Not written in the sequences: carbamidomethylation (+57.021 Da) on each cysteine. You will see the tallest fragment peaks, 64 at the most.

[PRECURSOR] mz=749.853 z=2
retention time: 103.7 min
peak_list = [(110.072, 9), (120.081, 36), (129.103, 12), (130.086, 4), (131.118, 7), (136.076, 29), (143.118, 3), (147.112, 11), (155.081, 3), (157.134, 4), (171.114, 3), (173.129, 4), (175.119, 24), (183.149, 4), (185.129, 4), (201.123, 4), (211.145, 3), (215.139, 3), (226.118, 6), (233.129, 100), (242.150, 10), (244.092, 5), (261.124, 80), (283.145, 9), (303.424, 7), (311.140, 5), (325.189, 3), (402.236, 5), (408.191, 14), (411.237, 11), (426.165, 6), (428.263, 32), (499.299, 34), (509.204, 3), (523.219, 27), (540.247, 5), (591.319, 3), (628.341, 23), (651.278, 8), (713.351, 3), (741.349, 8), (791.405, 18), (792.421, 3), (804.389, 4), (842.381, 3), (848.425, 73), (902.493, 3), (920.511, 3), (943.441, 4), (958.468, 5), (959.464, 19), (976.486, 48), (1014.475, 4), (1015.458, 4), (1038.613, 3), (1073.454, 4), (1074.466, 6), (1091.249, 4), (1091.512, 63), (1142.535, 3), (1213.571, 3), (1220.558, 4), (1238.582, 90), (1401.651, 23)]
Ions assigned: 175.119 y1, 428.263 y4, 499.299 y5, 628.341 y6, 791.405 y7, 848.425 y8, 976.486 y9, 1091.512 y10, 1238.582 y11, 1401.651 y12, 261.124 b2, 408.191 b3, 523.219 b4, 651.278 b5, 411.237 y4-NH3, 958.468 y9-H2O, 959.464 y9-NH3, 233.129 a2, 155.081 internal-PG, 226.118 internal-APG, 244.092 internal-DQ, 283.145 internal-YF-CO, 311.140 internal-YF, 325.189 internal-APGV, 426.165 internal-YFD, 120.081 Imm-F, 136.076 Imm-Y
Match: PYFDQGYEAPGVR 99%
Modified residues: none; Calculated monoisotopic mass: 1497.6888 Da; Share of listed intensity explained: 82%; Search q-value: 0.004; From protein: Pre-mRNA-splicing factor SPF27 (BCAS2, O75934); Position in protein: 17-29; Observed mass: 1497.691 Da; Specificity: one end was not made by the enzyme; Order taken from the database: P10-V12

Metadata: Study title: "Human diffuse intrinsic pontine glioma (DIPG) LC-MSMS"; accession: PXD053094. The specimen is from Homo sapiens. Recorded for this sample: material: anti-Flag immunoprecipitate from whole-cell lysate; extract: Flag affinity pull-down, SDS-PAGE gel bands. The peptides result from digestion with trypsin. Note that the data were acquired on Q Exactive HF with HCD fragmentation.